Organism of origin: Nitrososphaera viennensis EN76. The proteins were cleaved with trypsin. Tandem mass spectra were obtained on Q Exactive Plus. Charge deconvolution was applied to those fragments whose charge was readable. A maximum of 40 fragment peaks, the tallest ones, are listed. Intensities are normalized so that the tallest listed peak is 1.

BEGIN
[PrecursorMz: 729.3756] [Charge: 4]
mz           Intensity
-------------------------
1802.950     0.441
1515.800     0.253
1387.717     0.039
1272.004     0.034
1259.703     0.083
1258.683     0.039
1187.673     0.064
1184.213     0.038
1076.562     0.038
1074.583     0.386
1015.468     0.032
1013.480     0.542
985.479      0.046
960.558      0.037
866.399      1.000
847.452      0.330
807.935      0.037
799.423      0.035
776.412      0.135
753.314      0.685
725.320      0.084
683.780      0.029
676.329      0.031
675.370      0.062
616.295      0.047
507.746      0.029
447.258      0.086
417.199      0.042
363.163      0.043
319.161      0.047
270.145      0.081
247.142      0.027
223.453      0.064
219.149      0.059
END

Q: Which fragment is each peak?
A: {"y3": 319.161, "y4": 447.258, "y6": 675.370, "y7": 776.412, "y8": 847.452, "y10": 1074.583, "y11": 1187.673, "y12": 1258.683, "y14": 1515.800, "y15++": 807.935, "y17": 1802.950, "b8": 753.314, "b9": 866.399, "b10": 1013.480, "y15-NH3++": 799.423, "a8": 725.320, "a10": 985.479, "internal FV-CO": 219.149, "internal FV": 247.142, "internal STVE": 417.199}

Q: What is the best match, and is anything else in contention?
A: TGEHGDGVIFVSTVEQAINIATLDKGDK
ID confidence: 99%

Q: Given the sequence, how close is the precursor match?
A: Calculation gives m/z 729.3753, hence an error of +0.5 ppm.